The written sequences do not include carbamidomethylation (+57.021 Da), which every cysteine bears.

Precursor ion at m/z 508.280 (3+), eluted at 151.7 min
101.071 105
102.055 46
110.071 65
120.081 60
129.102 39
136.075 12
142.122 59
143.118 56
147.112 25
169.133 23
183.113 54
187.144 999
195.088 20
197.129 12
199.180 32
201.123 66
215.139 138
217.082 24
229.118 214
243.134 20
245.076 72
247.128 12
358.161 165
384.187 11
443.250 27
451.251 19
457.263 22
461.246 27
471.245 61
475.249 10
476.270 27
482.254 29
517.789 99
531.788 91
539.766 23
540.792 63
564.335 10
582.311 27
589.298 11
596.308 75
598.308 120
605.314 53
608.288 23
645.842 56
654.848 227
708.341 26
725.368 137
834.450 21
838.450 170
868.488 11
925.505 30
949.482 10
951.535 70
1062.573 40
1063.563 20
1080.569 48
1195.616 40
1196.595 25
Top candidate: TILDELIQRGHEV (prob. 99%)
Chemical formula: C66H111N19O22 | Calculated monoisotopic mass: 1521.8151 Da | Explained intensity: 75% | Bond coverage: 8 of 12 | Protein's organism: Homo sapiens | Order not shown by the fragments: T1-I2, Q8-G10, E12-V13
Fragment ions: 247.128 (y2), 384.187 (y3), 725.368 (y6), 838.450 (y7), 951.535 (y8), 476.270 (y8++), 1080.569 (y9), 540.792 (y9++), 598.308 (y10++), 654.848 (y11++), 215.139 (b2), 443.250 (b4), 229.118 (y2-H2O), 708.341 (y6-NH3), 1062.573 (y9-H2O), 531.788 (y9-H2O++), 589.298 (y10-H2O++), 645.842 (y11-H2O++), 197.129 (b2-H2O), 187.144 (a2), 195.088 (GH internal), 217.082 (DE-CO internal), 243.134 (EL internal), 245.076 (DE internal), 358.161 (LDE internal), 471.245 (ILDE internal), 101.071 (imm Q), 102.055 (imm E), 110.071 (imm H)

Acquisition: Sample species: Homo sapiens. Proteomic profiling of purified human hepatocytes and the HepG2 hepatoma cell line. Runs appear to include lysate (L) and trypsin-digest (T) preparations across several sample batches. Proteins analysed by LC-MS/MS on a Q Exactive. Sample conditions: method: Q Exactive, LC-MS/MS. The spectra were recorded with HCD fragmentation.